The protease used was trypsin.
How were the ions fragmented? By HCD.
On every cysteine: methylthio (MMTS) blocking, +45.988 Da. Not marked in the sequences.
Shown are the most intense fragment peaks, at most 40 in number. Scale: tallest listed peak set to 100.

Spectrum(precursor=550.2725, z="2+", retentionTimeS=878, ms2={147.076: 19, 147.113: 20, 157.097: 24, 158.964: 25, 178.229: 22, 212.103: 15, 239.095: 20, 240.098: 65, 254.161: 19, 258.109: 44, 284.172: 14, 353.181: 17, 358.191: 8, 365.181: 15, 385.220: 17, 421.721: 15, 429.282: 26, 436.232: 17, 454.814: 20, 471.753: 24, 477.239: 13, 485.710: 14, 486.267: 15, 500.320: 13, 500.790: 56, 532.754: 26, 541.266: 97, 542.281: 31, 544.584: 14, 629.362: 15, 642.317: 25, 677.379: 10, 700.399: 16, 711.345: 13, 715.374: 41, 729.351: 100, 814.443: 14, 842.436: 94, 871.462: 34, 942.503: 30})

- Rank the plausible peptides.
  EQLSEQTHK
Confidence in the match: confident, 99%

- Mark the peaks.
  729.351,y6
541.266,parent-18^2
842.436,y7
240.098,b2-18
258.109,b2
642.317,y5
147.113,y1
385.220,y3
353.181,b3-18
365.181,y6^2
421.721,y7^2
284.172,y2
711.345,y6-18
477.239,y8-17^2
Probably mixed in: GVAGNAEAPGKK [z=2] - b2 157.097, y4 429.282, y5 500.320, y6 629.362, y7 700.399, y8 814.443, y9 871.462, y10 942.503